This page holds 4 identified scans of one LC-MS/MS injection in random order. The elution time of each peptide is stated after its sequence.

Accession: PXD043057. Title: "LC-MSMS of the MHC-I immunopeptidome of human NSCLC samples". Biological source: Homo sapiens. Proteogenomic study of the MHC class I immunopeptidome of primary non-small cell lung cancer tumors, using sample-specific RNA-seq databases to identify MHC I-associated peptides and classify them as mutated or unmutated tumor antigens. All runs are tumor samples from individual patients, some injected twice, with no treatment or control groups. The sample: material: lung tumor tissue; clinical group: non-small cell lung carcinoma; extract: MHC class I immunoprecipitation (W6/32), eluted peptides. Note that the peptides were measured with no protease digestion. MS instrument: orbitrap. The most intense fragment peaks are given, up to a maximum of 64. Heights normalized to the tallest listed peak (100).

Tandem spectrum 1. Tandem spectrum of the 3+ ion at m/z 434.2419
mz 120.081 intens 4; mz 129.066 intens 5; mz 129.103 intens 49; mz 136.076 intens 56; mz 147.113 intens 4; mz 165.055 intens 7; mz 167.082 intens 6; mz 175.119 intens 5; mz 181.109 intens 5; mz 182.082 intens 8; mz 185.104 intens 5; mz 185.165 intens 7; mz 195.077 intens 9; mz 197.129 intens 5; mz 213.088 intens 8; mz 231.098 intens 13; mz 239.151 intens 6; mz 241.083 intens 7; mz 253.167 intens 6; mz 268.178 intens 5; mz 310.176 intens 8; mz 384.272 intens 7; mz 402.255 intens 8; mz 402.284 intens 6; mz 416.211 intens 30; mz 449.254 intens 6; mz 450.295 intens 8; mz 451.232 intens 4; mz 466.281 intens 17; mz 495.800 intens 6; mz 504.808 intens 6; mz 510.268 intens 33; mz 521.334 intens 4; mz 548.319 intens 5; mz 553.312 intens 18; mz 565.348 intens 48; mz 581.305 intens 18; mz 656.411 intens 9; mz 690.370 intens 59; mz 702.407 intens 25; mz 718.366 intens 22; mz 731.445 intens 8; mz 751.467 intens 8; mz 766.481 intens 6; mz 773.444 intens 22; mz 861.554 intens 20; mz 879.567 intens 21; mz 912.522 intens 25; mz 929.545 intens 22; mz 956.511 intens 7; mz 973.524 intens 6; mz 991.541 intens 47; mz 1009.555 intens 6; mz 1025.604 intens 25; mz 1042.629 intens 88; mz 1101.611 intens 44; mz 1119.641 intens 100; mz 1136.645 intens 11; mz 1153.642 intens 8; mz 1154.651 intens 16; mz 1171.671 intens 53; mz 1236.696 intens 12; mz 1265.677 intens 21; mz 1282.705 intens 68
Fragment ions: 136.076 -> immonium Y, 182.082 -> y1, 231.098 -> a2, 241.083 -> b2-H2O, 310.176 -> y2, 384.272 -> int(VRK), 449.254 -> y3-NH3, 466.281 -> y3, 510.268 -> b4-H2O, 521.334 -> int(HVRK), 548.319 -> y4-NH3, 565.348 -> y4, 581.305 -> b5-H2O, 702.407 -> y5, 718.366 -> b6-H2O, 773.444 -> y6, 912.522 -> y7-NH3, 929.545 -> y7, 991.541 -> b8, 1025.604 -> y8-NH3, 1042.629 -> y8, 1119.641 -> b9, 1154.651 -> y9-NH3, 1171.671 -> y9
Peptide matches:
- EELRAHVRKY - very high
RT: 24.8 min

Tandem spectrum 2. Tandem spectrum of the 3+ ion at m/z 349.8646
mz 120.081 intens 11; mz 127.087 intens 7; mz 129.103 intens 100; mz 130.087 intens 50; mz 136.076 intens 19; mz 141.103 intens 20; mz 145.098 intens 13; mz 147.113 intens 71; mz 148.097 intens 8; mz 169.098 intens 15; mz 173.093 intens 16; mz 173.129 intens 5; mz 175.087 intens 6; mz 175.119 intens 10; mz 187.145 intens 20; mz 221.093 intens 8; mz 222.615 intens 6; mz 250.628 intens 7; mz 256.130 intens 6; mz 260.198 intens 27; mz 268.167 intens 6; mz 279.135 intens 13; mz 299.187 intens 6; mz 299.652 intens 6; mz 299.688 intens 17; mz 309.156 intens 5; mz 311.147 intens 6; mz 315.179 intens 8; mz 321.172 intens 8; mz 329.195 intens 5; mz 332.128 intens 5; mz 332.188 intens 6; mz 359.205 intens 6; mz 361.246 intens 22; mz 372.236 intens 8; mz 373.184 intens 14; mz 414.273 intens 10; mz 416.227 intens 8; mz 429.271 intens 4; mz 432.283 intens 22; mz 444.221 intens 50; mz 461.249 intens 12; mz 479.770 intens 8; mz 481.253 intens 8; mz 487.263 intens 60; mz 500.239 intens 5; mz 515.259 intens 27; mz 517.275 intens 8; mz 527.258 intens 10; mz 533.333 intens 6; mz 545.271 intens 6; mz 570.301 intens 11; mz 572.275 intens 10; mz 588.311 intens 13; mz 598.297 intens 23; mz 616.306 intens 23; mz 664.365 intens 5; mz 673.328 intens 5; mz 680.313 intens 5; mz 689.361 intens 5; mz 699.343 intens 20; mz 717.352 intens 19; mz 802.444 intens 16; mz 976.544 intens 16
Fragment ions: 129.103 -> y1-H2O, 130.087 -> y1-NH3, 145.098 -> a2, 147.113 -> y1, 173.093 -> b2, 222.615 -> b4^2+, 260.198 -> y2, 299.652 -> b6-H2O^2+, 329.195 -> b3, 361.246 -> y3, 373.184 -> int(TRD), 414.273 -> y4-H2O, 416.227 -> a4, 432.283 -> y4, 444.221 -> b4, 479.770 -> y9-H2O^2+, 487.263 -> a5, 515.259 -> b5, 533.333 -> y5, 588.311 -> a6, 598.297 -> b6-H2O, 616.306 -> b6, 976.544 -> y9
Peptide matches:
- ATRDATATLK - very high
RT: 20.2 min

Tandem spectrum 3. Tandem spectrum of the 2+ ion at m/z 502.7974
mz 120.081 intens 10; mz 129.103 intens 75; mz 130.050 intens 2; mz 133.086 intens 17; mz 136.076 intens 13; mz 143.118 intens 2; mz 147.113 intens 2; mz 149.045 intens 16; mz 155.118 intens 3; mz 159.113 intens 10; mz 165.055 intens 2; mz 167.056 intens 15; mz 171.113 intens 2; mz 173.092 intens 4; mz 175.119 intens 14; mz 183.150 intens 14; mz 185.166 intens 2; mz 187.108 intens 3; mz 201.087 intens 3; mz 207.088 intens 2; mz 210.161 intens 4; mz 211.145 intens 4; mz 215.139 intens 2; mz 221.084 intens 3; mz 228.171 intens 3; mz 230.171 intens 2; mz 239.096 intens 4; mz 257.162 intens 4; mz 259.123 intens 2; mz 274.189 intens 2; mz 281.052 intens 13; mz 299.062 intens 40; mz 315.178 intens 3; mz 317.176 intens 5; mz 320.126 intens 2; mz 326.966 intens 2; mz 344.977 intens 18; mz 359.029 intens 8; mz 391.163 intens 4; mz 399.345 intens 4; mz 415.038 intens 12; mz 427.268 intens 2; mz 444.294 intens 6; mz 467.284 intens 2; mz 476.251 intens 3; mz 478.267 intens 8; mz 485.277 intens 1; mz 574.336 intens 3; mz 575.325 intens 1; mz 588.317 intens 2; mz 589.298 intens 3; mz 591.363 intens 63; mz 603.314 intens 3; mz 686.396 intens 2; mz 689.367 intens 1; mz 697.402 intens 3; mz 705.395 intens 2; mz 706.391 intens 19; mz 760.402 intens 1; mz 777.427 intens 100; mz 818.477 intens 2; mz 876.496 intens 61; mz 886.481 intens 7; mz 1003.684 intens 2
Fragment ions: 120.081 -> immonium F, 143.118 -> int(VA-CO), 171.113 -> int(VA), 175.119 -> y1, 210.161 -> b2-H2O, 211.145 -> b2-NH3, 228.171 -> b2, 257.162 -> y2-NH3, 274.189 -> y2, 320.126 -> int(DFG), 391.163 -> int(ADFG), 427.268 -> y4-NH3, 444.294 -> y4, 574.336 -> y5-NH3, 591.363 -> y5, 689.367 -> y6-NH3, 706.391 -> y6, 760.402 -> y7-NH3, 777.427 -> y7, 876.496 -> y8
Peptide matches:
- KVADFGLVR - very high
RT: 67.9 min

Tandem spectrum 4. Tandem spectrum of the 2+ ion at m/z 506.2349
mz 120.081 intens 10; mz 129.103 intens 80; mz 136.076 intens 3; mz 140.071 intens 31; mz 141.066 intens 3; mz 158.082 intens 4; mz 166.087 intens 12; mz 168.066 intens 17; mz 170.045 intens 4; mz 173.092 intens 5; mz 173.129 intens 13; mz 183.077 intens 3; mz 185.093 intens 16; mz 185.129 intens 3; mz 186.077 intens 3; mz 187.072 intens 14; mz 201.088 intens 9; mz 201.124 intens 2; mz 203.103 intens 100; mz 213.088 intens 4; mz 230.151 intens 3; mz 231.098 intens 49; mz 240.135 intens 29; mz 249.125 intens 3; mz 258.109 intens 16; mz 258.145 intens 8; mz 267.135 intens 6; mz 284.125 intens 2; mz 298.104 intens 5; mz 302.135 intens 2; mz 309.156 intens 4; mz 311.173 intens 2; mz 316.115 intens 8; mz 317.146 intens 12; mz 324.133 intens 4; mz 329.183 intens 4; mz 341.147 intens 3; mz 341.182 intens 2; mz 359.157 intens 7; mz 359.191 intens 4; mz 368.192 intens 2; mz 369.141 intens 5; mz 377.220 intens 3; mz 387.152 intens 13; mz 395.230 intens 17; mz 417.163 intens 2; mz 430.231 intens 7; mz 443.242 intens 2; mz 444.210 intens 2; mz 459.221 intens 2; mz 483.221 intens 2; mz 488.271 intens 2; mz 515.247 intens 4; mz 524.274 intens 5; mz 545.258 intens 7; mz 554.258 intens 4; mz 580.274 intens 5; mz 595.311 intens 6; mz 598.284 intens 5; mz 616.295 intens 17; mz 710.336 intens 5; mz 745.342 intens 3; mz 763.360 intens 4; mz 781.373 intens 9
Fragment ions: 120.081 -> immonium F, 166.087 -> y1, 203.103 -> a2, 213.088 -> b2-H2O, 231.098 -> b2, 249.125 -> y2-H2O, 258.109 -> int(ADA), 267.135 -> y2, 284.125 -> b3-H2O, 298.104 -> int(EAD-H2O), 302.135 -> b3, 311.173 -> int(AEK-H2O), 316.115 -> int(EAD), 329.183 -> int(AEK), 341.182 -> int(EKT-H2O), 359.191 -> int(EKT), 377.220 -> y3-H2O, 387.152 -> int(EADA), 395.230 -> y3, 417.163 -> b4, 430.231 -> int(AEKT), 444.210 -> int(DAEK), 524.274 -> y4, 595.311 -> y5, 710.336 -> y6, 745.342 -> b7, 763.360 -> y7-H2O, 781.373 -> y7
Peptide matches:
- TEADAEKTF - very high
RT: 37.3 min